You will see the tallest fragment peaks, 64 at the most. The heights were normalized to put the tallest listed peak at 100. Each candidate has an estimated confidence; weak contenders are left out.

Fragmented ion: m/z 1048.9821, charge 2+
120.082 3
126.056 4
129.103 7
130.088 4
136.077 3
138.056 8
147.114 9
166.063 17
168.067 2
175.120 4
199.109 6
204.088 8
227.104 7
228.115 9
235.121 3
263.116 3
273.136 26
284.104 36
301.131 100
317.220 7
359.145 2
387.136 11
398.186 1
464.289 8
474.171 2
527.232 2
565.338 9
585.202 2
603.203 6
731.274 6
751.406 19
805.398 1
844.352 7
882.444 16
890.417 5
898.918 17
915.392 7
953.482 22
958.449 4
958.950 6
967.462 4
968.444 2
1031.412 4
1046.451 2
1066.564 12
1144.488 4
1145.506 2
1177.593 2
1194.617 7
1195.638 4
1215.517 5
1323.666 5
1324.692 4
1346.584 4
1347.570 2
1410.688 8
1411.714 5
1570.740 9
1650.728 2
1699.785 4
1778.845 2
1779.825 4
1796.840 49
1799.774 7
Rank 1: YHPEC[Carbamidomethyl]SEQLAMGETFGIK
Match probability: 99%
Theoretical neutral mass: 2095.9343 Da; Error: +7.3 ppm; Explained intensity: 74%; Bond coverage: 15 of 17; Neutral mass: 2095.950 Da; Residues the ladder does not order: G12-E13, G16-I17
Ion assignments: imm(F) = 120.082, y1-H2O = 129.103, y1-NH3 = 130.088, imm(Y) = 136.077, y1 = 147.114, internal PE-CO = 199.109, internal PE = 227.104, internal HP = 235.121, a2 = 273.136, b2 = 301.131, y3 = 317.220, internal PEC[Carbamidomethyl] = 387.136, b3 = 398.186, y4 = 464.289, internal PEC[Carbamidomethyl]S = 474.171, b4 = 527.232, y5 = 565.338, internal PEC[Carbamidomethyl]SEQ = 731.274, y7 = 751.406, y8 = 882.444, y16-NH3^2 = 890.417, y16^2 = 898.918, y9 = 953.482, y17-H2O^2 = 958.449, y17-NH3^2 = 958.950, y17^2 = 967.462, b8 = 1031.412, y10 = 1066.564, b9 = 1144.488, y11-NH3 = 1177.593, y11 = 1194.617, b10 = 1215.517, y12 = 1323.666, y13 = 1410.688, y14 = 1570.740, y15 = 1699.785, y16-H2O = 1778.845, y16-NH3 = 1779.825, y16 = 1796.840

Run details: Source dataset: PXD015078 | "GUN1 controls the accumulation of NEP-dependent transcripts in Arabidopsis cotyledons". Source organism: Arabidopsis thaliana. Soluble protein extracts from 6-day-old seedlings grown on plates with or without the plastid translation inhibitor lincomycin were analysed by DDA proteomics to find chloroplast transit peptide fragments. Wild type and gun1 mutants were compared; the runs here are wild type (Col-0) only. Sample details: strain: Col-0; genotype: wild type; material: seedlings (cotyledons); treatment: lincomycin; time: 6 days after sowing; extract: soluble protein fraction. Enzyme: trypsin. The experiment used Q Exactive as its mass spectrometer.